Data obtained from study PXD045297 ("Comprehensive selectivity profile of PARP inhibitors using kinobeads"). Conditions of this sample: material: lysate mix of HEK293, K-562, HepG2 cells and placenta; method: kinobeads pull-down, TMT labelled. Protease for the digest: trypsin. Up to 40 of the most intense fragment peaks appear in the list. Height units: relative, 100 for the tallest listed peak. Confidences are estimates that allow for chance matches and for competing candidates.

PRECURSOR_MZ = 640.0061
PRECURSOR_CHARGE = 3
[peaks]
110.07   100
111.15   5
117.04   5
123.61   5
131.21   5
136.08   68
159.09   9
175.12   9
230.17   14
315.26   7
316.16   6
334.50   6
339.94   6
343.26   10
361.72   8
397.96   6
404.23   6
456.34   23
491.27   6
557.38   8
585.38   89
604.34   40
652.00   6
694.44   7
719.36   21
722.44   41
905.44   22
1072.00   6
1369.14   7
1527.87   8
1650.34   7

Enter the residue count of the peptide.
Peptide length = 14 residues.

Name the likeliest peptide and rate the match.
(+229.16)-ILEHYQWDLSAASR
Conf.: 0.99
Competing matches: -

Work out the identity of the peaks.
imm H = 110.07 | b_3 = 585.38 | imm Y = 136.08 | b_4 = 722.44 | y_6 = 604.34 | b_2 = 456.34 | y_8 = 905.44 | y_7 = 719.36 | tag ion = 230.17 | b_1 = 343.26 | y_1 = 175.12 | imm W = 159.09 | b_4^2 = 361.72 | a_3 = 557.38 | a_4 = 694.44 | a_1 = 315.26 | y_4 = 404.23 | y_3-17 = 316.16

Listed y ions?
y1, y4, y6, y7 and y8.

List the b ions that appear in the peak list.
b1, b2, b3 and b4.